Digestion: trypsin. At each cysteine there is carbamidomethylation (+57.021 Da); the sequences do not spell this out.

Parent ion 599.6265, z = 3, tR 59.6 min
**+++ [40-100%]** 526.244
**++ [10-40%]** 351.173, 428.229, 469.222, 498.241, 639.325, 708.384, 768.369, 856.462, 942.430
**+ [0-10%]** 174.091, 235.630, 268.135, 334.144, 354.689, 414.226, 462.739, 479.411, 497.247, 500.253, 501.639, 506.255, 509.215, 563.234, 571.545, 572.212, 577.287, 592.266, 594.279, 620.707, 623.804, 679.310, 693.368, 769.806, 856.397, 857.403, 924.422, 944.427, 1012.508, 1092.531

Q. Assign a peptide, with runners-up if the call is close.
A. NHVFPLFSSELGYMR
Confidence in the match: 0.99

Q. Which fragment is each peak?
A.
  334.144 b3-NH3+
  351.173 b3+
  354.689 b6++
  428.229 b7++
  462.739 b8-H2O++
  469.222 y3+
  498.241 b4+
  506.255 b9-H2O++
  509.215 y4-NH3+
  526.244 y4+
  577.287 b5-H2O+
  639.325 y5+
  708.384 b6+
  768.369 y6+
  924.422 y8-H2O+
  942.430 y8+

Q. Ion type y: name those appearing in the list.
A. y3, y4, y5, y6 and y8.

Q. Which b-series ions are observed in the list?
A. b3, b4, b6 and b7.